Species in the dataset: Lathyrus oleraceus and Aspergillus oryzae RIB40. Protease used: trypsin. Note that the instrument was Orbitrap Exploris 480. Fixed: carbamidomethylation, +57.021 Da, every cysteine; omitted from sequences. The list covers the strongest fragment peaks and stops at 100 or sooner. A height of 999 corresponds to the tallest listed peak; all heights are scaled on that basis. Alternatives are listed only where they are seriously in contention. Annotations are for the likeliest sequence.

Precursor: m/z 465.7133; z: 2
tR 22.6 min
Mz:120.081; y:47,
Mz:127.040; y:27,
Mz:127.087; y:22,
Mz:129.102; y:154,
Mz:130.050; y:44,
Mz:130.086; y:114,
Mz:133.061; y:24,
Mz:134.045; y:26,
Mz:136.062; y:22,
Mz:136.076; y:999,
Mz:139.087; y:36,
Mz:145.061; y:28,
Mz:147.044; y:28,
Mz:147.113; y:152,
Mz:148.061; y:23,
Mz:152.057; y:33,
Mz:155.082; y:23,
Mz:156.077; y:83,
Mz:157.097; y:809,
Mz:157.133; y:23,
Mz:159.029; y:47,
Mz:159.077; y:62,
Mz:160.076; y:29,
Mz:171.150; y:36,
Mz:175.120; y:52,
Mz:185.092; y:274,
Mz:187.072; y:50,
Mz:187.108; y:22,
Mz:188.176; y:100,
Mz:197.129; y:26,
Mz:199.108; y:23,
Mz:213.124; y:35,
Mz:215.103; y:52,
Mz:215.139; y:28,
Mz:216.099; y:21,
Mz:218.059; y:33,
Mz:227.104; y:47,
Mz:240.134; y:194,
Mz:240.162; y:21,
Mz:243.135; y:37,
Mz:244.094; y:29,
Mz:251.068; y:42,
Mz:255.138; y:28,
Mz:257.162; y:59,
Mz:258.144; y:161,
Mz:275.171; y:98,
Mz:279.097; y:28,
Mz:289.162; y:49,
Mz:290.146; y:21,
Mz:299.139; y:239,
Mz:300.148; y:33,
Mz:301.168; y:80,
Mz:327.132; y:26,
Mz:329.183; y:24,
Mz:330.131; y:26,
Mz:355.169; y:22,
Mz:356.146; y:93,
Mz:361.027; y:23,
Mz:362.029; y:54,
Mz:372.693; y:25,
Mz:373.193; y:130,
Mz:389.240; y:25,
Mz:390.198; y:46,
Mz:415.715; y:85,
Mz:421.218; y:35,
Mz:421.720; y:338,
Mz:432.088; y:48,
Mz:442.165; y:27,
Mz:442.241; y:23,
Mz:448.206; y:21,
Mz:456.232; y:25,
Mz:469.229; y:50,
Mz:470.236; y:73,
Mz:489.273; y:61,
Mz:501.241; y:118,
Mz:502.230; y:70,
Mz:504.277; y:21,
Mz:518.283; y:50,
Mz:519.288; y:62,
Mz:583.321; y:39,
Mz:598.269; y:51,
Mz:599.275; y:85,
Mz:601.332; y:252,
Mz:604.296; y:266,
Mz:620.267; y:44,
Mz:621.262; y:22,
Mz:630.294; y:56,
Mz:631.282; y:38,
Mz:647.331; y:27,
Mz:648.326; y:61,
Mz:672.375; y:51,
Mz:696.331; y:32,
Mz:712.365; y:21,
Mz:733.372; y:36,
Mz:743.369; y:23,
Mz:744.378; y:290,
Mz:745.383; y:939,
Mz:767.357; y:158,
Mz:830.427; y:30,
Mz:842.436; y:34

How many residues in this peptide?
7 residues long.

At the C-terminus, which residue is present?
It is lysine (K).

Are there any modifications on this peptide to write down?
The answer is no.

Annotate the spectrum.
129.102 y1-H2O, 130.086 y1-NH3, 136.076 Y immonium, 147.113 y1, 257.162 y2-H2O, 258.144 y2-NH3, 275.171 y2, 299.139 a2, 327.132 b2, 330.131 int DVD, 390.198 y3, 442.165 b3, 489.273 y4, 604.296 y5, 767.357 y6

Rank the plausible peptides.
YYDVDQK
ID confidence: almost certain, 99%

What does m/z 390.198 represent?
What appears at m/z 390.198 is y3, namely the last 3 residues (DQK), charge 1+.

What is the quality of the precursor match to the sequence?
Error -1.1 ppm vs. calculated m/z 465.7138.

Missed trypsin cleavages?
No missed sites.

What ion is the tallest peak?
The peak at m/z 136.076 is Y immonium: the immonium ion of tyrosine.